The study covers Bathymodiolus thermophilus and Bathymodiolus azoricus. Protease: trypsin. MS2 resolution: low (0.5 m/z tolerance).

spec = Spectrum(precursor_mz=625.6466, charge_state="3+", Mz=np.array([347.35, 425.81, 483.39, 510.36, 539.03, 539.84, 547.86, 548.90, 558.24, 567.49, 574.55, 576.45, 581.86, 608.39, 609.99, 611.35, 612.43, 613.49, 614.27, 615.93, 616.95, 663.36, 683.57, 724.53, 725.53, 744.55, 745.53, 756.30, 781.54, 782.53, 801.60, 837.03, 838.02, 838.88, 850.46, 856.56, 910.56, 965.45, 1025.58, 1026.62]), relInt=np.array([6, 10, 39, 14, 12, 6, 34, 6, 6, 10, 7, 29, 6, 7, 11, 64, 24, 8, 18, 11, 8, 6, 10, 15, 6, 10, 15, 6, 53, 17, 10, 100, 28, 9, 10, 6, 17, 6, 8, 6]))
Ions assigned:
347.35: y3 +SIK
510.36: y4 +Y
611.35: y5 +T
724.53: y6 +I
781.54: y7 +G
910.56: y8 +E
1025.58: y9 +D
608.39: b6
850.46: b9 +GNA
425.81: b9 2+
965.45: b10 +D
483.39: b10 2+
547.86: b11 2+ +E
576.45: b12 2+ +G
683.57: b14 2+ +IT
539.03: b11-H2O 2+
567.49: b12-H2O 2+
612.43: y5 M+1
725.53: y6 M+1
782.53: y7 M+1
1026.62: y9 M+1
Interpretation: VVNHTGGNADEGITYSIK
P(correct): 99%
Competing matches: none close
Matched intensity: 59% | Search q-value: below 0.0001 | Residues the ladder does not order: V1-G6, G7-A9, S16-K18